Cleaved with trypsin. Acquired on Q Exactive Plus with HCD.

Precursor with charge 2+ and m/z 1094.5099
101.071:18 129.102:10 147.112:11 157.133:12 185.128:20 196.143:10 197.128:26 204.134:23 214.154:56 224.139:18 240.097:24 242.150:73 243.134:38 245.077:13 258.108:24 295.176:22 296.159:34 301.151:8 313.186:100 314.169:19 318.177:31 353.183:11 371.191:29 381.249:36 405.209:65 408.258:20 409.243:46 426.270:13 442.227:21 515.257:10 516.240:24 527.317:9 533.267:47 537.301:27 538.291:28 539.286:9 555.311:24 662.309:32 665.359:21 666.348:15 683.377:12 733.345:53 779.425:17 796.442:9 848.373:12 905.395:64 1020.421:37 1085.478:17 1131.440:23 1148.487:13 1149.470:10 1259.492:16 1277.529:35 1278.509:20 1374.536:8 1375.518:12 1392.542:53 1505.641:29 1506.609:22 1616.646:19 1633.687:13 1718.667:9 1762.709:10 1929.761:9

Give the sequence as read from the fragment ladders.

At charge 2+, a precursor m/z of 1094.5099 gives a neutral mass of 2187.005 Da.

Take water plus a proton (19.018) as the start and read the y series from the C-terminus:
y1 147.112: +128.094 = K
y2 204.134: +57.022 = G
y3 318.177: +114.043 = N
y4 405.209: +87.032 = S
y5 533.267: +128.058 = Q
y6 662.309: +129.042 = E
y7 733.345: +71.036 = A
y8 848.373: +115.028 = D
y9 905.395: +57.022 = G
y10 1020.421: +115.026 = D
y11 1148.487: +128.066 = Q
y12 1277.529: +129.042 = E
y13 1392.542: +115.013 = D
y14 1505.641: +113.099 = L/I
y15 1633.687: +128.046 = Q
From the last y ion to the intact peptide (MH+): 554.33 = a gap that this step does not resolve

The b series is read from the N-terminus and starts from a proton (1.007):
b2 242.150: +241.143 = maybe L/I + Q; order not shown
b3 313.186: +71.036 = A
b4 426.270: +113.084 = L/I
b5 555.311: +129.041 = E
b6 683.377: +128.066 = Q

Combined: {241.143}ALEQLDEQDGDAEQSNGK. These steps give only the mass of each gap. L stands for leucine or isoleucine, which have the same mass.

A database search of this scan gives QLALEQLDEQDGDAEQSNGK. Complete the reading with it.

- QL: calculated 241.143, observed 241.143
Whole peptide: calculated 2186.993 Da, measured 2187.005.

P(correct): 0.99
Peak labels:
313.186: b3
242.150: b2
405.209: y4
905.395: y9
214.154: a2
1392.542: y13
733.345: y7
533.267: y5
409.243: b4-NH3
243.134: internal-LE
1020.421: y10
1277.529: y12
296.159: b3-NH3
662.309: y6
318.177: y3
371.191: internal-LEQ
1505.641: y14
538.291: b5-NH3
537.301: b5-H2O
258.108: internal-EQ
516.240: y5-NH3
240.097: internal-EQ-H2O
555.311: b5
204.134: y2
295.176: b3-H2O
442.227: internal-ALEQ
665.359: b6-H2O
408.258: b4-H2O
185.128: internal-LA
314.169: internal-ALE
101.071: a1
224.139: b2-H2O
779.425: b7-NH3
666.348: b6-NH3
426.270: b4
1633.687: y15
245.077: internal-DE
1148.487: y11
1375.518: y13-NH3
683.377: b6
157.133: internal-LA-CO
848.373: y8
353.183: internal-LEQ-H2O
147.112: y1
515.257: y5-H2O
129.102: y1-H2O
527.317: a5
1374.536: y13-H2O
301.151: y3-NH3